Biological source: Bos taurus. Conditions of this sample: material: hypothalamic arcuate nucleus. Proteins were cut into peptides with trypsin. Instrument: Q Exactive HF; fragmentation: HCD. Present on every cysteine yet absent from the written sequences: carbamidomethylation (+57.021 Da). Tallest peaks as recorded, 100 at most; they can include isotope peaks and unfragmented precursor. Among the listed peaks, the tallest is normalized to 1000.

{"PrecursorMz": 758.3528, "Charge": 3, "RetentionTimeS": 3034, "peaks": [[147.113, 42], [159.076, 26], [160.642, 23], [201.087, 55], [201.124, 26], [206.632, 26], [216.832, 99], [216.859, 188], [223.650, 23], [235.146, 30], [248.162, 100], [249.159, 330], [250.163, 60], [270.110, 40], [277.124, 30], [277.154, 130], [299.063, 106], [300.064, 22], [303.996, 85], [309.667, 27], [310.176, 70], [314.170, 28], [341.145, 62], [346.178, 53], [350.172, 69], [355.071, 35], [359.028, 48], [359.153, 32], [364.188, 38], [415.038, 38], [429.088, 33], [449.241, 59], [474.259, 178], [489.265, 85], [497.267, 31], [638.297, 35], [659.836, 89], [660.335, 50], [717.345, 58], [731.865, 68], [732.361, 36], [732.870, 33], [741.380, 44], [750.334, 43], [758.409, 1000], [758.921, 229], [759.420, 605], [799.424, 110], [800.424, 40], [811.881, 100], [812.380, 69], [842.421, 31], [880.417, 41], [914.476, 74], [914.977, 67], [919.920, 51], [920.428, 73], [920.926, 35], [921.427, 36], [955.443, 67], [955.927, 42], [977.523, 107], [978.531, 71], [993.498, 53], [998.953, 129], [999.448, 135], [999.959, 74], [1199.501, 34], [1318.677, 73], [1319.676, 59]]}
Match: YLSASECGSPIDGHPEVPETK (almost certain, 99%)
Calculated monoisotopic mass: 2272.0318 Da
Precursor mass error: +2.1 ppm
Cleavages seen: 11 of 20
Protein's organism: Bos taurus
Precursor neutral mass: 2272.037 Da
Ion assignments: y1+ 147.113; y2+ 248.162; y4+ 474.259; y7+ 799.424; y9+ 993.498; y12+ 1318.677; y12++ 659.836; y14++ 731.865; y15++ 811.881; y17++ 919.920; y18++ 955.443; y19++ 998.953; b2+ 277.154; b3+ 364.188; b3-H2O+ 346.178; a2+ 249.159; internal SA 159.076; internal LS 201.124; a2+ isotope 250.163; y12++ isotope 660.335; y14++ isotope 732.361; y7+ isotope 800.424; y15++ isotope 812.380; y17++ isotope 920.428; y17++ 2nd isotope 920.926; y17++ 3rd isotope 921.427; y19++ isotope 999.448; y12+ isotope 1319.676